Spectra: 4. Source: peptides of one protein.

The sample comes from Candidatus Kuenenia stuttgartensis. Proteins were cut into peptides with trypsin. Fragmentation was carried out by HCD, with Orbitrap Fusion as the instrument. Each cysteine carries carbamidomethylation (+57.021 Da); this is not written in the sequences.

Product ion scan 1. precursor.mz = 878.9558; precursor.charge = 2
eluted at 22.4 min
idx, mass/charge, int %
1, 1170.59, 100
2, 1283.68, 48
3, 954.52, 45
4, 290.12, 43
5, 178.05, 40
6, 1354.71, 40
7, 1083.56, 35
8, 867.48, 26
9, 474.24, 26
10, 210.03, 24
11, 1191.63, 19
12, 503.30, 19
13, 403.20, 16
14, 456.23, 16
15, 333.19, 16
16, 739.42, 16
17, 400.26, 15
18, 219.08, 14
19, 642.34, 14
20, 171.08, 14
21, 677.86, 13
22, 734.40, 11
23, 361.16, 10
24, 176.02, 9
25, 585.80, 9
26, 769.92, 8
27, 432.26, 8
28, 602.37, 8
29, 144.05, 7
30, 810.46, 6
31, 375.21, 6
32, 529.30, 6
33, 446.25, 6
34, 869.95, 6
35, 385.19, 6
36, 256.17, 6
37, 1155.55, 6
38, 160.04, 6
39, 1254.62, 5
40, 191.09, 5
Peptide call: SMALALSESGAHVAVASR (99%)
Assigned peaks:
- a2+, 191.09
- b2+, 219.08
- internal ALA, 256.17
- b3+, 290.12
- y3+, 333.19
- a4+, 375.21
- b4-H2O+, 385.19
- b4+, 403.20
- y4+, 432.26
- a5+, 446.25
- b5-H2O+, 456.23
- b5+, 474.24
- y5+, 503.30
- y12++, 585.80
- y6+, 602.37
- y13++, 642.34
- y14++, 677.86
- y15++, 734.40
- y7+, 739.42
- y16++, 769.92
- y8+, 810.46
- y9+, 867.48
- parent-H2O++, 869.95
- y10+, 954.52
- y11+, 1083.56
- b12+, 1155.55
- y12+, 1170.59
- b13+, 1254.62
- y13+, 1283.68
- y14+, 1354.71

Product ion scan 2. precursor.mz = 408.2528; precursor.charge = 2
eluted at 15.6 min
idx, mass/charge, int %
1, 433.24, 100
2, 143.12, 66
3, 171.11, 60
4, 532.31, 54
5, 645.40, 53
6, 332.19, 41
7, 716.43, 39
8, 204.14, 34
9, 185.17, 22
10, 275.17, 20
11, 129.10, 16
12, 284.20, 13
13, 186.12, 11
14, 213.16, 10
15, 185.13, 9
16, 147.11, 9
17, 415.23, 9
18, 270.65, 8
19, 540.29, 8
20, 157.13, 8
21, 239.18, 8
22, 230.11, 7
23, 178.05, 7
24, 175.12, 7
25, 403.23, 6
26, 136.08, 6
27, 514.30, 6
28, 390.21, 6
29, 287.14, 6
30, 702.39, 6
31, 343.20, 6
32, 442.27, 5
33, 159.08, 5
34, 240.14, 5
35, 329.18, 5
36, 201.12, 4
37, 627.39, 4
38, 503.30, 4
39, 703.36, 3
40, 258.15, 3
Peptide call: VALVTGAGK (99%)
Assigned peaks:
- y1-H2O+, 129.10
- a2+, 143.12
- y1+, 147.11
- internal AL-CO, 157.13
- internal TG, 159.08
- b2+, 171.11
- internal AL, 185.13
- internal LV-CO, 185.17
- y2-H2O+, 186.12
- internal VT, 201.12
- y2+, 204.14
- internal LV, 213.16
- internal TGA, 230.11
- y3-NH3+, 258.15
- y3+, 275.17
- b3+, 284.20
- internal TGAG, 287.14
- internal VTGA, 329.18
- y4+, 332.19
- y5-H2O+, 415.23
- y5+, 433.24
- y6-H2O+, 514.30
- y6+, 532.31
- y7-H2O+, 627.39
- y7+, 645.40
- y8+, 716.43

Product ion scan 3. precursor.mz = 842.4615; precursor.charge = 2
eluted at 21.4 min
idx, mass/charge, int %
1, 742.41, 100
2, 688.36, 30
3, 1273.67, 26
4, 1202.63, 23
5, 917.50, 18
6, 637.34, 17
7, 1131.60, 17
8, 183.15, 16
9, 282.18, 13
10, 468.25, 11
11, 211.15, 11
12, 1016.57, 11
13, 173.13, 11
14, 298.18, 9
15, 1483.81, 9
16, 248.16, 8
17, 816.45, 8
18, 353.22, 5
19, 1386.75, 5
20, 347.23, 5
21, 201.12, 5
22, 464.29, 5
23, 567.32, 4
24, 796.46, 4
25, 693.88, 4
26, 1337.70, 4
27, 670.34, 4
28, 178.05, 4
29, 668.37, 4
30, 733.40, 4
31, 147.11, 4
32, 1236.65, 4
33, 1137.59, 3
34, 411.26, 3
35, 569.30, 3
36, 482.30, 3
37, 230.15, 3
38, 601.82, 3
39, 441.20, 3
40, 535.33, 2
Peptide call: SLPIAADVTKPEDVTK (99%)
Assigned peaks:
- y1+, 147.11
- a2+, 173.13
- internal LP-CO, 183.15
- b2+, 201.12
- internal LP, 211.15
- y2-H2O+, 230.15
- y2+, 248.16
- internal PIA, 282.18
- b3+, 298.18
- y3+, 347.23
- internal PIAA, 353.22
- b4+, 411.26
- internal PEDV, 441.20
- b5-H2O+, 464.29
- internal PIAAD, 468.25
- b5+, 482.30
- b6-H2O+, 535.33
- internal PIAADV, 567.32
- y11++, 601.82
- y12++, 637.34
- b7+, 668.37
- y6-H2O+, 670.34
- y6+, 688.36
- y13++, 693.88
- y14-H2O++, 733.40
- y14++, 742.41
- y7+, 816.45
- y8+, 917.50
- y9+, 1016.57
- y10+, 1131.60
- y11+, 1202.63
- y12+, 1273.67
- b13+, 1337.70
- y13+, 1386.75
- y14+, 1483.81

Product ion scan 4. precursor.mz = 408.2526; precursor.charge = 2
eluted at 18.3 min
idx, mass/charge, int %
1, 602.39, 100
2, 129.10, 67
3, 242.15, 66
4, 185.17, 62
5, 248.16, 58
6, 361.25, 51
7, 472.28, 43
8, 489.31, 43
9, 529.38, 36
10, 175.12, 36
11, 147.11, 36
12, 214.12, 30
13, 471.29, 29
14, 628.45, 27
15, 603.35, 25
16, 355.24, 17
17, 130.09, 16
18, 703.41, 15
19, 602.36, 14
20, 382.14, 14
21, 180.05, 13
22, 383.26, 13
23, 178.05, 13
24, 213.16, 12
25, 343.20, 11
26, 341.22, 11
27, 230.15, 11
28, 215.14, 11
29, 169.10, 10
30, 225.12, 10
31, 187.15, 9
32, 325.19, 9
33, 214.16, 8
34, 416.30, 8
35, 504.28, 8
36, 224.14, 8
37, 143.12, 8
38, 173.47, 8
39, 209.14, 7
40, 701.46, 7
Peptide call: GGVIQLTK (99%)
Assigned peaks:
- y1-H2O+, 129.10
- y1-NH3+, 130.09
- y1+, 147.11
- internal VI-CO, 185.17
- internal LT-CO, 187.15
- internal VI, 213.16
- b3+, 214.12
- internal IQ-CO, 214.16
- internal LT, 215.14
- y2-H2O+, 230.15
- internal IQ, 242.15
- y2+, 248.16
- internal QLT-H2O, 325.19
- internal VIQ, 341.22
- internal QLT, 343.20
- internal IQL, 355.24
- y3+, 361.25
- y4-H2O+, 471.29
- y4-NH3+, 472.28
- y4+, 489.31
- y5+, 602.39
- y6+, 701.46

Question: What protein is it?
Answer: 3-oxoacyl-[acyl-carrier-protein] reductase FabG (fabG, Q1PVP3, Kuenenia stuttgartiensis).

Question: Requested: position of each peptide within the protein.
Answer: VALVTGAGK (12-20), SMALALSESGAHVAVASR (25-42), SLPIAADVTKPEDVTK (61-76), GGVIQLTK (164-171).

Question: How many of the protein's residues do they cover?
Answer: Sequence coverage: 51/254 residues, 20%.